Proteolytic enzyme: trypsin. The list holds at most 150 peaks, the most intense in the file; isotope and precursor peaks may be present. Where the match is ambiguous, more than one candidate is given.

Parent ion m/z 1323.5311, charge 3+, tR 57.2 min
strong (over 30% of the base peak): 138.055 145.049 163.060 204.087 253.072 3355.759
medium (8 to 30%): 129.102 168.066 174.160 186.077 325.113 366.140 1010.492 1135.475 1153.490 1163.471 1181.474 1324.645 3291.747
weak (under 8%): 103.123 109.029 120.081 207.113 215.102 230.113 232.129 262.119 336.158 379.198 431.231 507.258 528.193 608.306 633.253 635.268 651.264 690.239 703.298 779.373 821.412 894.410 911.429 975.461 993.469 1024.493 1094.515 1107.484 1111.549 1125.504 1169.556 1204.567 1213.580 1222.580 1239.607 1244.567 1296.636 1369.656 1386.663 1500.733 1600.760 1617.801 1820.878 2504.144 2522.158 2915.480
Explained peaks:
232.129 y2+
379.198 y3+
507.258 y4+
608.306 y5+
821.412 y7+
1169.556 y10+
336.158 b3+
911.429 b8+
1010.492 b9+
1111.549 b10+
1239.607 b11+
1386.663 b12+
1500.733 b13+
215.102 y2-NH3+
431.231 b4-H2O+
779.373 b7-H2O+
894.410 b8-NH3+
993.469 b9-NH3+
1094.515 b10-NH3+
1222.580 b11-NH3+
1369.656 b12-NH3+
207.113 a2+
138.055 HexNAc fragment oxonium
168.066 HexNAc-2H2O oxonium
186.077 HexNAc-H2O oxonium
204.087 HexNAc oxonium
366.140 HexHexNAc oxonium
528.193 Hex2HexNAc oxonium
1617.801 Y0+
1820.878 Y1+
230.113 int TQ
262.119 int FN
120.081 immonium F
Putative peptide: AYTINSFN[Glycan:HexNAc2Hex12]VTQFNV (0.90)
Modified residues: an N-glycan of composition HexNAc2Hex12 on N8
Chemical formula: C162H254N20O93
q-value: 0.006
Order taken from the database: A1-T3, N5-F7